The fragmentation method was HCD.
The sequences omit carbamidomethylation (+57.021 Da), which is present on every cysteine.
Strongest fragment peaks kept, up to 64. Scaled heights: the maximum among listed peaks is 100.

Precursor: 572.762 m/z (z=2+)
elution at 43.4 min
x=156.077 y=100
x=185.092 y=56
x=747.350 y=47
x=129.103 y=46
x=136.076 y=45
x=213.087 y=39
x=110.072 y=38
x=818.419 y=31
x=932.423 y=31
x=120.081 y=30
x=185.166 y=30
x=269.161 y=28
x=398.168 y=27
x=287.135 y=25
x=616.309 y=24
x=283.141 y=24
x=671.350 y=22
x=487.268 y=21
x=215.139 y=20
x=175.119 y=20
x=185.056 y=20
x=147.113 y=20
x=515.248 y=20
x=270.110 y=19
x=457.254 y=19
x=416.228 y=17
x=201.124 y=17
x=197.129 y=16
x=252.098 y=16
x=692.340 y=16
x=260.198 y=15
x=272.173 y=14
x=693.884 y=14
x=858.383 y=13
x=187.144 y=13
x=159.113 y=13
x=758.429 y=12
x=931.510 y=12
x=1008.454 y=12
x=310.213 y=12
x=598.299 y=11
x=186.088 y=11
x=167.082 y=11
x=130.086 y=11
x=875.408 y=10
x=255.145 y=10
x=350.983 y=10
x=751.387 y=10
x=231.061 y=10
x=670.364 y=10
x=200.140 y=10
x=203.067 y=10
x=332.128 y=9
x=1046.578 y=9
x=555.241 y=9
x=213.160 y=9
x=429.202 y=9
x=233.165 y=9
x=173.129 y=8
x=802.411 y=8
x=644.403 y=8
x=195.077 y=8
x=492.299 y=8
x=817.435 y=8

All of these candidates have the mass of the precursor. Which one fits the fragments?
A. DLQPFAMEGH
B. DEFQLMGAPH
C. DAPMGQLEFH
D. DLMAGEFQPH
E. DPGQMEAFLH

E, DPGQMEAFLH. The b and y ion matches total 3 for A, 2 for B, 2 for C, 2 for D and 12 for E.

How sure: 0.99
Interpreted peaks: 156.077: y1; 185.092: a2; 747.350: y6; 213.087: b2; 110.072: immonium H; 932.423: y8; 120.081: immonium F; 269.161: y2; 398.168: b4; 616.309: y5; 283.141: internal-PGQ; 487.268: y4; 515.248: y9^2; 270.110: b3; 416.228: y3; 252.098: b3-H2O; 858.383: y7-NH3; 598.299: y5-H2O; 186.088: internal-GQ; 875.408: y7; 332.128: internal-MEA; 429.202: y7-H2O^2; 195.077: b2-H2O